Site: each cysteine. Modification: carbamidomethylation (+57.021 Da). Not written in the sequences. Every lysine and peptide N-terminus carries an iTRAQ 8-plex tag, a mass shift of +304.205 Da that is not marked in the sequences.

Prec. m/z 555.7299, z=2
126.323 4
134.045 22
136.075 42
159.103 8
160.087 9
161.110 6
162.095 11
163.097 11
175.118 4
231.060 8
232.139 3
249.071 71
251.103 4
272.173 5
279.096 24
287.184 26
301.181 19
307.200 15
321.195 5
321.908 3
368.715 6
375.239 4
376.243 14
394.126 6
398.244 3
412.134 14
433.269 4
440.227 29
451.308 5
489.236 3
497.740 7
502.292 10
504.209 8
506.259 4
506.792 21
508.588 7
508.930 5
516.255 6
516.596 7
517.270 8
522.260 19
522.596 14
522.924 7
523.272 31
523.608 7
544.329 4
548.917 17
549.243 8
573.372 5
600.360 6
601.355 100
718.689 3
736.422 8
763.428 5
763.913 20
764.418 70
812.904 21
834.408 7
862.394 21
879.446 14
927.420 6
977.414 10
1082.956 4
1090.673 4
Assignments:
  134.045 y1 +D
  249.071 y2 +D
  412.134 y3 +Y
  376.243 b1 +A
  433.269 b2 +G
  862.394 b5 +S(ph)VY
  977.414 b6 +D
  231.060 y2-H2O
  394.126 y3-H2O
  502.292 b3-H3PO4
  601.355 b4-H3PO4
  764.418 b5-H3PO4
  879.446 b6-H3PO4
  834.408 a5
  251.103 int YD-CO
  279.096 int YD
  136.075 immonium Y
Peptide candidates:
  AGS(ph)VYDD 0.90
Formula: C37[13C]7H68N10[15N]O20P | Calculated monoisotopic mass: 1109.4585 Da | Precursor error: -11.9 ppm | Measured neutral mass: 1109.445 Da | Residues the ladder does not order: S3-V4

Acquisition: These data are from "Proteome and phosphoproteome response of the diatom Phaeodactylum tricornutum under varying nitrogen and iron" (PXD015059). The sample was obtained from Phaeodactylum tricornutum. Experimental condition: material: cells; fraction: fraction 2. Analysis was carried out on LTQ Orbitrap Velos.